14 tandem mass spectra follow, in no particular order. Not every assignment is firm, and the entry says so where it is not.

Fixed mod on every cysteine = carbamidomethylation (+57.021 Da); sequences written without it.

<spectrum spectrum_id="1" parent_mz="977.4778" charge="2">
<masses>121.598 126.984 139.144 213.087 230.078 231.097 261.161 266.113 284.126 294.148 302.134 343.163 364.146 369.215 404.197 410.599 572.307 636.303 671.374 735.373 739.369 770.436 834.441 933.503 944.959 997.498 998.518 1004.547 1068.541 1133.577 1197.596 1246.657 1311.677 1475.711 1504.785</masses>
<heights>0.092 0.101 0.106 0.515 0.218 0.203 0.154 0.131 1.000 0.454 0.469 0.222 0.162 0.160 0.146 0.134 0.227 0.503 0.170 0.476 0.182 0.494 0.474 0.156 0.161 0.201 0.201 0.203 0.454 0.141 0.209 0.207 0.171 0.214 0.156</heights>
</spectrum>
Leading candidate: unassigned

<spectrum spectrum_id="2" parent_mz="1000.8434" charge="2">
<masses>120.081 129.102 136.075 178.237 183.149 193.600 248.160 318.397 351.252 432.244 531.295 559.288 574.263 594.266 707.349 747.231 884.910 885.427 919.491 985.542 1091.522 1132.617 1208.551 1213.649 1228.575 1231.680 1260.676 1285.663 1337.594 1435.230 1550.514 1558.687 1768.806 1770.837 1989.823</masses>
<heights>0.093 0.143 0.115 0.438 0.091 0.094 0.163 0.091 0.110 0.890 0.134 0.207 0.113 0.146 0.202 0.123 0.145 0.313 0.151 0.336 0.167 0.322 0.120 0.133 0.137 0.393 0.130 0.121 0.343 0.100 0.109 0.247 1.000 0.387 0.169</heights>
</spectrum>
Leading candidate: not identified

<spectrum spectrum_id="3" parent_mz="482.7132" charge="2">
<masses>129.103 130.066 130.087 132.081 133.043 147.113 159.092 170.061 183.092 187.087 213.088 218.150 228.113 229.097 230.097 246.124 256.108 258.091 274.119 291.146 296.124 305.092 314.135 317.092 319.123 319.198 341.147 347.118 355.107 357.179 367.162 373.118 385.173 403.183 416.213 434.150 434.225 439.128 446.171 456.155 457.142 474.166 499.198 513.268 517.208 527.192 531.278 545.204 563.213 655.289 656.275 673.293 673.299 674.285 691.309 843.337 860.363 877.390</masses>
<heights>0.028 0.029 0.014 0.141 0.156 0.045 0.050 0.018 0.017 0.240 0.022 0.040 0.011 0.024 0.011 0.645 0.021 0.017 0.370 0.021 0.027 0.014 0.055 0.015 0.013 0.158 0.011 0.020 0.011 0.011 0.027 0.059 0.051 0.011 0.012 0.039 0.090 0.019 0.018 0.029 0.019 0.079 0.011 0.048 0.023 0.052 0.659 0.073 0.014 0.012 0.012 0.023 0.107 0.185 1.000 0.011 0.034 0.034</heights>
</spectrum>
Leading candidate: not identified

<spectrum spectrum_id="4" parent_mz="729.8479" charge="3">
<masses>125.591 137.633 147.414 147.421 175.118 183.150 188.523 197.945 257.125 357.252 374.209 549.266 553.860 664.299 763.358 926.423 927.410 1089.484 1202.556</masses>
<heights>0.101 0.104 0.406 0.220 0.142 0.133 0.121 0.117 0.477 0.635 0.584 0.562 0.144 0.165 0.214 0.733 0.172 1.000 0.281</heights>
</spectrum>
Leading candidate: unknown

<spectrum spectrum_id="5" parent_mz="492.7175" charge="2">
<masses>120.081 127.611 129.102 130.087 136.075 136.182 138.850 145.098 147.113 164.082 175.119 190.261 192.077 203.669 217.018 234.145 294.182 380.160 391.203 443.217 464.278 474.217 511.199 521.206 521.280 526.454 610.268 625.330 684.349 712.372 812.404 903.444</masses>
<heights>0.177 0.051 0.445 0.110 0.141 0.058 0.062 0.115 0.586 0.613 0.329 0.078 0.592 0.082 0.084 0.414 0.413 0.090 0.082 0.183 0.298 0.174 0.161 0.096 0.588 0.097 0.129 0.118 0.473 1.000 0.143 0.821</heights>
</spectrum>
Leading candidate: no confident match

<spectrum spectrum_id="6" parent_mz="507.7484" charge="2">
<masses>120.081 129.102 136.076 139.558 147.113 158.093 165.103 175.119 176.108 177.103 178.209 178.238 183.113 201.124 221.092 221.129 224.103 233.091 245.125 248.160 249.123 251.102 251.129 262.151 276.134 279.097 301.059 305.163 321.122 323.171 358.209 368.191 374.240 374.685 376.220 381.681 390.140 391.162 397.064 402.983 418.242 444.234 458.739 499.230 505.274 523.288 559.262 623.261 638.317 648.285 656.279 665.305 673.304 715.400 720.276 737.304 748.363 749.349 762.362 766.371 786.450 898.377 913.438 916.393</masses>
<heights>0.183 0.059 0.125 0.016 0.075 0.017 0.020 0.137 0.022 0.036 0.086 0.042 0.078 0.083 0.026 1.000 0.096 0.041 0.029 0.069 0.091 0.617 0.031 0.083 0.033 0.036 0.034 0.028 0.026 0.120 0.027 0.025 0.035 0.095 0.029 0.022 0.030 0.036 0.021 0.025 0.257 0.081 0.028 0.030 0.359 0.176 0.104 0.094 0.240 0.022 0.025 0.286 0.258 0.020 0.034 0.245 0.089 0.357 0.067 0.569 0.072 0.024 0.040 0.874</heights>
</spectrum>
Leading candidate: TFQDFQTK
Match confidence: very strong, 98%
Not ruled out: none
Formula: C46H67N11O15
Matched intensity: 45%
Labelled peaks: 120.081 imm(F), 129.102 y1-H2O, 147.113 y1, 221.129 a2, 248.160 y2, 249.123 b2, 262.151 y4++, 276.134 internal FQ, 358.209 y3-H2O, 374.685 y6-H2O++, 376.220 y3, 391.162 internal FQD, 499.230 p-NH3++, 505.274 y4-H2O, 523.288 y4, 638.317 y5, 748.363 y6-H2O, 749.349 y6-NH3, 766.371 y6, 913.438 y7

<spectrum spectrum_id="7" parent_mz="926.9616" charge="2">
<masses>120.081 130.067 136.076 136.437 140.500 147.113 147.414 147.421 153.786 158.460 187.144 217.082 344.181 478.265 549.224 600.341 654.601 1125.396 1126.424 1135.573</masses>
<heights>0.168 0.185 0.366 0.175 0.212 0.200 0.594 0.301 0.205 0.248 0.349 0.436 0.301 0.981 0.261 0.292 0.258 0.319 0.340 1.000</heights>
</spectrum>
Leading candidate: TLEWSTPSVSGMVPYAK
Match confidence: moderate, 80%
Not ruled out: none
Labelled peaks: 136.076 imm(Y), 147.113 y1, 187.144 a2, 344.181 b3, 478.265 y4, 1135.573 y11

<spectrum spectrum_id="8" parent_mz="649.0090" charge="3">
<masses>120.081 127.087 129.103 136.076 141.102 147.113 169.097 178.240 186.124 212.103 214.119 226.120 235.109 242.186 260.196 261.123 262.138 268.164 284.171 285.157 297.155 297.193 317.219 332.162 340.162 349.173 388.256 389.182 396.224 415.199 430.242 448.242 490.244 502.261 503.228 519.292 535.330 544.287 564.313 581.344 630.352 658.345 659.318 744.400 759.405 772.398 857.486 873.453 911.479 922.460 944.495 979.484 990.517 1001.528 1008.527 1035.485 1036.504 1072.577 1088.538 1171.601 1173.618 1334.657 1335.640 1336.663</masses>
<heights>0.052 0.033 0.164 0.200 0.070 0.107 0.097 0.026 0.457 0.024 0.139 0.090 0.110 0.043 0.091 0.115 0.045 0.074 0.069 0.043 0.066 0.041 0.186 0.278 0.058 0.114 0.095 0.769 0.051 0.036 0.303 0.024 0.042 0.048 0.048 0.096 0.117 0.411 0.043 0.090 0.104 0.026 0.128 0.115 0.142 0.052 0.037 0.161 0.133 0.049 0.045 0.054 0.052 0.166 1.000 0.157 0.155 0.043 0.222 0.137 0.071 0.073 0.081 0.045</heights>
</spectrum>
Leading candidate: KLPNQYLSGATLDPYHK
Match confidence: very strong, 99%
Not ruled out: none
Formula: C89H137N23O26
Matched intensity: 28%
Labelled peaks: 129.103 y1-H2O, 136.076 imm(Y), 147.113 y1, 242.186 b2, 284.171 y2, 340.162 internal PNQ, 503.228 internal PNQY, 544.287 y4, 564.313 b5-NH3, 581.344 b5, 659.318 y5, 744.400 b6, 772.398 y6, 857.486 b7, 873.453 y7, 944.495 y8, 1001.528 b9, 1072.577 b10, 1088.538 y10, 1173.618 b11

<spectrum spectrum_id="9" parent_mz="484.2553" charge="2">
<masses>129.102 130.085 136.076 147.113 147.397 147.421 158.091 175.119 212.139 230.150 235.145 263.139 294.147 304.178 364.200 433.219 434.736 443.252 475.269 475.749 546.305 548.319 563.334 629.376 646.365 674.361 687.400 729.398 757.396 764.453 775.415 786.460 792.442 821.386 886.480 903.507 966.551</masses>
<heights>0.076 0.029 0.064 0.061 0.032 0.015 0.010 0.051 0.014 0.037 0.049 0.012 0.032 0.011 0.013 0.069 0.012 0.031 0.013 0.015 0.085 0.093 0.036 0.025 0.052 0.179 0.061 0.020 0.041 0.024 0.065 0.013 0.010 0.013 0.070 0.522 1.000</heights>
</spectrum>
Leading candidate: RFELQM(+15.99)K
Match confidence: strong, 85%
Not ruled out: none
Formula: C42H70N12O12S
Matched intensity: 23%
Labelled peaks: 129.102 y1-H2O, 130.085 y1-NH3, 147.113 y1, 230.150 y2-CH4SO, 294.147 y2, 304.178 b2, 433.219 b3, 546.305 b4, 646.365 a5, 674.361 b5, 757.396 b6-CH4SO, 821.386 b6

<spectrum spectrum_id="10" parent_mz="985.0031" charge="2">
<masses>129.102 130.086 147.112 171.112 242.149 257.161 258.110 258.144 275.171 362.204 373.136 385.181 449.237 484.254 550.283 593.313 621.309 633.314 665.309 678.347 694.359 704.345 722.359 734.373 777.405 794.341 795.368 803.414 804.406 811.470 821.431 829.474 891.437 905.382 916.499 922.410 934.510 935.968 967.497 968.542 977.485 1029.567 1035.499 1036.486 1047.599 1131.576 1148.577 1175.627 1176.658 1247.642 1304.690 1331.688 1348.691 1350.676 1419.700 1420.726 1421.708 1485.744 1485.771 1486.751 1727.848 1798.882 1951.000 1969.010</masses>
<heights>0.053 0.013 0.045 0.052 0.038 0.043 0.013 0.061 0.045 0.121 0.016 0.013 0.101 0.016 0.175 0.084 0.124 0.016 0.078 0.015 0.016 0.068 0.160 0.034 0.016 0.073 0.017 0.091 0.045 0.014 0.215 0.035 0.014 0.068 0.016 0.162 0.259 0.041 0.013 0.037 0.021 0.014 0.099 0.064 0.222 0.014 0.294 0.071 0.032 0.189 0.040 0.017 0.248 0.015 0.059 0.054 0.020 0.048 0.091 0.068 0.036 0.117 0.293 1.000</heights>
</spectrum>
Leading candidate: unassigned

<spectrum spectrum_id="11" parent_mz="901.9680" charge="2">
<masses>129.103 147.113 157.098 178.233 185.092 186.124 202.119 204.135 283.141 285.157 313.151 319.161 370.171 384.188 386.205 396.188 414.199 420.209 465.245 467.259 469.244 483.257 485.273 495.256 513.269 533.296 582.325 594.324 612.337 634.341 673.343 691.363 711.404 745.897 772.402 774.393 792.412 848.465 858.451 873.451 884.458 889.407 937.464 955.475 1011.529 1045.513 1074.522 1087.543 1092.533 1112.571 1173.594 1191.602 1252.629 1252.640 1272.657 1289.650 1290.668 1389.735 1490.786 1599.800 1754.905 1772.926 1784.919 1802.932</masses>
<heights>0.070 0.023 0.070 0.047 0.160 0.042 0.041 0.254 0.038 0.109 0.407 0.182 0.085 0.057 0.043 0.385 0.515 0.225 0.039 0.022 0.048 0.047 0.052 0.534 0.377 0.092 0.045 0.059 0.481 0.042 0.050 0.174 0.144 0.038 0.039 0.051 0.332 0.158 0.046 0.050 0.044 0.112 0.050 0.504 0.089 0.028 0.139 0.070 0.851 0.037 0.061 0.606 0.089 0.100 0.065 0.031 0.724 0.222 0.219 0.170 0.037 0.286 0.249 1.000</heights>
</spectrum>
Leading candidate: unknown

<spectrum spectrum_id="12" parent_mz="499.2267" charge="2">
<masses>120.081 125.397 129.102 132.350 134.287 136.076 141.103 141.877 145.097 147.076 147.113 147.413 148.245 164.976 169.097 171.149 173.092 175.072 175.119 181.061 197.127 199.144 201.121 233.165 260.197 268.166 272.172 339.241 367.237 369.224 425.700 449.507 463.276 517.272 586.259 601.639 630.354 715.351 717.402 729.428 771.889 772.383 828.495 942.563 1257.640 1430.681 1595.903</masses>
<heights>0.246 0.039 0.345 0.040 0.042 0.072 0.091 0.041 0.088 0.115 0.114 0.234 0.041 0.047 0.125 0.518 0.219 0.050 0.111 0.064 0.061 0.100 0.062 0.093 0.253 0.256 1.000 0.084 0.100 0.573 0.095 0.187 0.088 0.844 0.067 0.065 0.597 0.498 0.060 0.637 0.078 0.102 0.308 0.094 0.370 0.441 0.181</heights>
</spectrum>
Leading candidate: unassigned

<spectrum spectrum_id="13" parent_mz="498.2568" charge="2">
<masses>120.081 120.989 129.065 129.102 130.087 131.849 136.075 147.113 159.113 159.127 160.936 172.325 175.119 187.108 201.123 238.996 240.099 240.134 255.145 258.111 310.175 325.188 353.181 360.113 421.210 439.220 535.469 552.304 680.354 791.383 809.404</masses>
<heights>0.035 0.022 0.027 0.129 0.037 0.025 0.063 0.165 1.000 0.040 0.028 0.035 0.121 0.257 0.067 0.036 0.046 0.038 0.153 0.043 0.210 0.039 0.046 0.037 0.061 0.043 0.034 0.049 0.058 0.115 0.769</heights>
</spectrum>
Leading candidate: SVEQIEYK
Match confidence: very strong, 98%
Not ruled out: none
Formula: C44H70N10O16
Matched intensity: 80%
Labelled peaks: 129.102 y1-H2O, 130.087 y1-NH3, 136.075 imm(Y), 147.113 y1, 159.113 a2, 187.108 b2, 240.099 internal EQ-H2O, 258.111 internal EQ, 310.175 y2, 421.210 y3-H2O, 439.220 y3, 552.304 y4, 680.354 y5, 791.383 y6-H2O, 809.404 y6

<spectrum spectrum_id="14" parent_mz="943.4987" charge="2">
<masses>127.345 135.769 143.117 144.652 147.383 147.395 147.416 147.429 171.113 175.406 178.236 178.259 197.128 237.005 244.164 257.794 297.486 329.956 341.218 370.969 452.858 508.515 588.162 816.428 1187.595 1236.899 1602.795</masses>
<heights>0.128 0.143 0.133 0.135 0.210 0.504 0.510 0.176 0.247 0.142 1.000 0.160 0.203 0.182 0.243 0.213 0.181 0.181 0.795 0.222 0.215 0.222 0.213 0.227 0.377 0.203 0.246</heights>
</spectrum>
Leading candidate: AVITSGGISNAVEASSTPPK
Match confidence: strong, 90%
Not ruled out: none
Formula: C80H136N22O30
Matched intensity: 28%
Labelled peaks: 143.117 a2, 171.113 b2, 244.164 y2, 341.218 y3, 1187.595 y12, 1602.795 y17

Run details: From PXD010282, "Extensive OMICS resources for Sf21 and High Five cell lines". The study covers Spodoptera frugiperda and Trichoplusia ni. Cell pellets lysed by sonication in RapiGest, reduced/alkylated, TCA precipitated, LysC/trypsin digested, HLB desalted, offline high-pH RP fractionation into 10 pooled fractions; nanoLC-MS/MS DDA HCD on Orbitrap Fusion Lumos. Protease used: trypsin. Where isotope peaks gave a fragment's charge, it was converted to its singly charged m/z.